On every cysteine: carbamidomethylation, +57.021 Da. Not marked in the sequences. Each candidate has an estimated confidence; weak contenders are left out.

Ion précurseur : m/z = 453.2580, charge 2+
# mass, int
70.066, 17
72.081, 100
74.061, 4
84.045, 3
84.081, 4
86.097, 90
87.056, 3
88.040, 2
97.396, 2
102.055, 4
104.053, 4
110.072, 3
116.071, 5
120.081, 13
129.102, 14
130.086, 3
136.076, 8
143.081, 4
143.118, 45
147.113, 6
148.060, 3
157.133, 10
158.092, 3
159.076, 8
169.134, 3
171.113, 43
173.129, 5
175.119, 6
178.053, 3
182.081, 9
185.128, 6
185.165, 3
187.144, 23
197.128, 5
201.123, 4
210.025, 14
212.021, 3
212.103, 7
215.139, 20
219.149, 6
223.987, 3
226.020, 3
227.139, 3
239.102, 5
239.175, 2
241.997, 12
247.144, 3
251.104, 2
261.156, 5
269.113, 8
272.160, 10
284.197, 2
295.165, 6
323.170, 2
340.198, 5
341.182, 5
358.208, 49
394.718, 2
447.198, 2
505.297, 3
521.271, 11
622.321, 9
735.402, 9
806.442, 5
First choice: VALTYPNK [very high, 99%]
Backbone bonds with an ion: 7 of 7; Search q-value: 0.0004; Source protein: NTR domain-containing protein (PLOB_00000669, A0ABN8N6Q1); Location: 371-378; Protein's organism: Porites lobata; Precursor neutral mass: 904.501 Da; Order taken from the database: none
Fragment annotation:
147.113  y1
261.156  y2
358.208  y3
521.271  y4
622.321  y5
735.402  y6
806.442  y7
171.113  b2
284.197  b3
129.102  y1-H2O
130.086  y1-NH3
340.198  y3-H2O
341.182  y3-NH3
394.718  y7-H2O²⁺
143.118  a2
157.133  internal-AL-CO
185.128  internal-AL
187.144  internal-LT-CO
197.128  internal-LT-H2O
212.103  internal-PN
215.139  internal-LT
70.066  imm P
72.081  imm V
74.061  imm T
84.081  imm K-NH3
86.097  imm L/I
87.056  imm N
136.076  imm Y

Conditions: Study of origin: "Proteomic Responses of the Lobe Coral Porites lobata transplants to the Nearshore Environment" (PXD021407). The sample is from Porites lobata. Sample conditions: material: coral fragment; extract: host S9 post-mitochondrial protein fraction, tryptic digest. Digestion: trypsin. Precursors were fragmented using HCD; instrument: Q Exactive.